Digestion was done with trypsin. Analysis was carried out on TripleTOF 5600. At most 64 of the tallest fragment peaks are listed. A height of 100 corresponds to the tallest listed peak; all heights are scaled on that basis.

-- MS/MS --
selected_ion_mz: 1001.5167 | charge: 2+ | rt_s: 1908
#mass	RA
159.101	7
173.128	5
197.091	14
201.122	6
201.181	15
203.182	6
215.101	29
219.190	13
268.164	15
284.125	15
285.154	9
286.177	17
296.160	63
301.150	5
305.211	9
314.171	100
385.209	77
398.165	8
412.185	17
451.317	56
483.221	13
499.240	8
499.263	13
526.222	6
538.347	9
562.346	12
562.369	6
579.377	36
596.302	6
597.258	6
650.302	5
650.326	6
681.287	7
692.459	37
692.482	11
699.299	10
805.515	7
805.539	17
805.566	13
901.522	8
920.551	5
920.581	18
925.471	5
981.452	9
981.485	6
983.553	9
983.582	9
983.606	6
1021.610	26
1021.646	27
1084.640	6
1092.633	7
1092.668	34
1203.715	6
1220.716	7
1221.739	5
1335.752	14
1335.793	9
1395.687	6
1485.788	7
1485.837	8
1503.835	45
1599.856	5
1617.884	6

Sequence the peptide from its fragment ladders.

Precursor: m/z 1001.5167; charge: 2+; neutral mass: 2001.019 Da.

y ladder (C-terminus first), start = water + proton (19.018):
y1 451.317: +432.299 = K(+304.21)
y2 579.377: +128.060 = Q
y3 692.459: +113.082 = L/I
y4 805.539: +113.080 = L/I
y5 920.581: +115.042 = D
y6 1021.610: +101.029 = T
y8 1220.716: +199.106 = possibly A + Q (order not shown)
y9 1335.752: +115.036 = D
y11 1503.835: +168.083 = possibly A + P (order not shown)
y12 1617.884: +114.049 = N
From the end of the y ladder to the whole peptide (MH+): 384.14 = unidentified residues

b fragments, read from the N-terminus, starting with one proton (1.007):
b2 215.101: +214.094 = possibly D + V (order not shown)
b3 314.171: +99.070 = V
b4 385.209: +71.038 = A
b6 596.302: +211.093 = possibly N + P (order not shown)
b(n) 981.452: +385.150 = unidentified residues

From b 596.302, y 1503.835 and the neutral mass: 97.10 = P
From b 596.302, y 1335.752 and the neutral mass: 70.98 = A

The steps fix [214.094 Da]VANPAD[199.106 Da]TDLLQK(itraq8), where a mass stands for residues that they leave open. Leu and Ile weigh the same, so both are written L.

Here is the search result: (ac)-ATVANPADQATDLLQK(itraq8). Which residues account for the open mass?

214.094: (ac)-AT, 214.095 by calculation
199.106: QA, 199.096 by calculation
The whole peptide comes to 2001.069 Da, against 2001.019 measured.

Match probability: 99%
Peak identities: 173.128 internal-TV-CO | 197.091 b(2)-H2O | 201.122 internal-TV | 215.101 b(2) | 284.125 internal-PAD | 285.154 internal-VAN | 286.177 a(3) | 296.160 b(3)-H2O | 301.150 internal-QAT | 305.211 whole tag | 314.171 b(3) | 385.209 b(4) | 398.165 internal-NPAD | 412.185 internal-PADQ | 451.317 y(1) | 483.221 internal-PADQA | 562.346 y(2)-NH3 | 579.377 y(2) | 596.302 b(6) | 650.326 b(7)-NH3 | 692.459 y(3) | 805.539 y(4) | 920.581 y(5) | 981.452 b(10) | 1021.610 y(6) | 1092.668 y(7) | 1220.716 y(8) | 1335.752 y(9) | 1485.837 y(11)-H2O | 1503.835 y(11) | 1599.856 y(12)-H2O | 1617.884 y(12)